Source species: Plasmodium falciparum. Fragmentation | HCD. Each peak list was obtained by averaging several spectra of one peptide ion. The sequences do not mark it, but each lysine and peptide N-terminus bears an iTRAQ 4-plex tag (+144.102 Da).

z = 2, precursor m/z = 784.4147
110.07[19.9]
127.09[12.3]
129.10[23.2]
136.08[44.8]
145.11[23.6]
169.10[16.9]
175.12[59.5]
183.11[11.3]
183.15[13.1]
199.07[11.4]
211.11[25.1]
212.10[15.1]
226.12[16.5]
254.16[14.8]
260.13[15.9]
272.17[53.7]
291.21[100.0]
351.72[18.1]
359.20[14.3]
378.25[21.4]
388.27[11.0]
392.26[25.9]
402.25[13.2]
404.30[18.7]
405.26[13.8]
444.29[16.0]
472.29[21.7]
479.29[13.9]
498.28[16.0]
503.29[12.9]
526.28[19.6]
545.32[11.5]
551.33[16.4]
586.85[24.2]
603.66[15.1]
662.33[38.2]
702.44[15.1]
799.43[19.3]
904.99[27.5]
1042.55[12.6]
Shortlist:
1. YAFPFFMQTK	highly likely
PTMs: only the fixed ones
Theoretical neutral mass: 1566.8148 Da
Intensity explained: 29%
Cleavages seen: 3 of 9
Order not shown by the fragments: Y1-F3, P4-Q8
Fragment ions:
y1: 291.21
y2: 392.26
y7: 1042.55
b3: 526.28
y3-NH3: 503.29
a3: 498.28
imm(Y): 136.08
intact tag: 145.11